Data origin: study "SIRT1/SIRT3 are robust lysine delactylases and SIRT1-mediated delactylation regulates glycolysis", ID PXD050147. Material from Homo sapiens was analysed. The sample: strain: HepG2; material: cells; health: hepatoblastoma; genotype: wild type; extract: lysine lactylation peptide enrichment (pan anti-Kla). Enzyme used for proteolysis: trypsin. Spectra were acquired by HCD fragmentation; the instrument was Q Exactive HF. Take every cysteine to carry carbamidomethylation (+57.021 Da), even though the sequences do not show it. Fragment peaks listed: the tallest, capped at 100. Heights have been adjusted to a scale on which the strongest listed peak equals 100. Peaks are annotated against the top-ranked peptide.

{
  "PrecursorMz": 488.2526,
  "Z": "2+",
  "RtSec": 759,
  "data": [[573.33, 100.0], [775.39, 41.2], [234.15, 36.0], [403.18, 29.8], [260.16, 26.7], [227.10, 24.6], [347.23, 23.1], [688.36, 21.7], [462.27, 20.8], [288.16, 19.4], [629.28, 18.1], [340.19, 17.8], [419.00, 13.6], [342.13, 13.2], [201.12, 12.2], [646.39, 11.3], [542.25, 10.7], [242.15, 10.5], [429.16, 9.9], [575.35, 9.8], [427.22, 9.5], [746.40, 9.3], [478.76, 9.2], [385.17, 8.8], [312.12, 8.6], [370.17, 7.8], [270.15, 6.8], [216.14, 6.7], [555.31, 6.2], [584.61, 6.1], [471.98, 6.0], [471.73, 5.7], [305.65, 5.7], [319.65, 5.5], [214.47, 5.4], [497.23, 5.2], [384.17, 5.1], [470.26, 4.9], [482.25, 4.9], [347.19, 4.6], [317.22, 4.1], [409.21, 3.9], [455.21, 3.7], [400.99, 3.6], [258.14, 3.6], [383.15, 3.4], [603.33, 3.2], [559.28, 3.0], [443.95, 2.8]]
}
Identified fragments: 234.15 is y2 +SK, 347.23 is y3 +L, 573.33 is y5 +PE, 688.36 is y6 +D, 775.39 is y7 +S, 288.16 is b2 +K(lac)S, 403.18 is b3 +D, 629.28 is b5 +PE, 216.14 is y2-H2O, 555.31 is y5-H2O, 270.15 is b2-H2O, 385.17 is b3-H2O, 260.16 is a2, 201.12 is LS internal, 227.10 is PE internal, 340.19 is PEL internal, 342.13 is DPE internal, 427.22 is PELS internal, 429.16 is SDPE internal, 455.21 is DPEL internal
Proposed peptide: K(lac)SDPELSK
Chance of being right: 75%
Observed mass: 974.491 Da